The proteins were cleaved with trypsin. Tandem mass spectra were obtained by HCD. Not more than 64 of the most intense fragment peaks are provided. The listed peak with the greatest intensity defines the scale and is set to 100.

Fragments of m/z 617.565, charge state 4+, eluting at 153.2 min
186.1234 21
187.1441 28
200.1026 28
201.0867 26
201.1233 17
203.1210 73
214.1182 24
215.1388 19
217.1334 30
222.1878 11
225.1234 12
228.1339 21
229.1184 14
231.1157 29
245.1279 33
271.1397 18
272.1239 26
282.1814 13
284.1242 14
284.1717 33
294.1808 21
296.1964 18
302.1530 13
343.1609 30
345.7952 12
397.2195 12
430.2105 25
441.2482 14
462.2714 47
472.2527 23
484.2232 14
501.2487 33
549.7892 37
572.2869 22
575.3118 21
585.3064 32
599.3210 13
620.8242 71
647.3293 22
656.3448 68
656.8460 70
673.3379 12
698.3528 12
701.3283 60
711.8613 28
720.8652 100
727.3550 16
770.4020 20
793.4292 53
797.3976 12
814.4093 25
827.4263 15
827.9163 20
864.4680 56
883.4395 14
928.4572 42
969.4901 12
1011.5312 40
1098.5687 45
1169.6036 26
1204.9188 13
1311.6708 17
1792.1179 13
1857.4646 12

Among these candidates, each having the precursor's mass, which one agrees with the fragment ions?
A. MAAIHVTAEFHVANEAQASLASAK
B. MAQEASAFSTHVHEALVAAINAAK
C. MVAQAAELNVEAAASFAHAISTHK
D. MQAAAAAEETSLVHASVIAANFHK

C - MVAQAAELNVEAAASFAHAISTHK. b and y ions with a match: 0 for A, 1 for B, 24 for C and 2 for D.

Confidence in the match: confident
Identified fragments:
  186.1234 int NV-CO
  200.1026 int AQ
  201.0867 int AE
  201.1233 int IS
  203.1210 a2
  214.1182 int NV
  228.1339 int LN
  229.1184 int VE
  231.1157 b2
  271.1397 int AQA
  272.1239 int AAE
  284.1717 y2
  302.1530 b3
  343.1609 int NVE
  397.2195 y7++
  430.2105 b4
  472.2527 y4
  484.2232 b5-NH3
  501.2487 b5
  549.7892 y10++
  572.2869 b6
  585.3064 y11++
  620.8242 y12++
  656.3448 y13++
  656.8460 y13++ iso1
  673.3379 a7
  701.3283 b7
  711.8613 y14-H2O++
  720.8652 y14++
  770.4020 y15++
  793.4292 y7
  814.4093 b8
  827.4263 y16++
  864.4680 y8
  928.4572 b9
  1011.5312 y9
  1098.5687 y10
  1169.6036 y11
  1311.6708 y13